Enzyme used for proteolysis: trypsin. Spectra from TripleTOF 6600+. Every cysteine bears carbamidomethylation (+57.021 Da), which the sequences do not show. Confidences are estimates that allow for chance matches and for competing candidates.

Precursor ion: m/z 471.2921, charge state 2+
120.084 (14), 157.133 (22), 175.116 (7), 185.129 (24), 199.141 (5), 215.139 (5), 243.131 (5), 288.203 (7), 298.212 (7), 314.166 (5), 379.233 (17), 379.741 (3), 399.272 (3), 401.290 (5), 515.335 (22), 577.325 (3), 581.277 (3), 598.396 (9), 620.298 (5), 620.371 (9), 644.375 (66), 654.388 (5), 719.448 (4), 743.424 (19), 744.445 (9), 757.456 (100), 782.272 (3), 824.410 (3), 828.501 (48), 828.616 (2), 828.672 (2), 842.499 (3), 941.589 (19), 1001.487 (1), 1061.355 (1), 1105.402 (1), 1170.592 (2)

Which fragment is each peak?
{"y1 +R": 175.12, "y2 +L": 288.20, "y3 +L": 401.29, "y4 +N": 515.34, "y5 +E": 644.38, "y6 +I": 757.46, "y6^2": 379.23, "y7 +A": 828.50, "b2 +LA": 185.13, "b3 +I": 298.21, "b6 +ENL": 654.39, "a2": 157.13}

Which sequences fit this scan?
LAIENLLR (0.99)

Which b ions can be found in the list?
b2, b3 and b6.

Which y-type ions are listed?
y1, y2, y3, y4, y5, y6 and y7.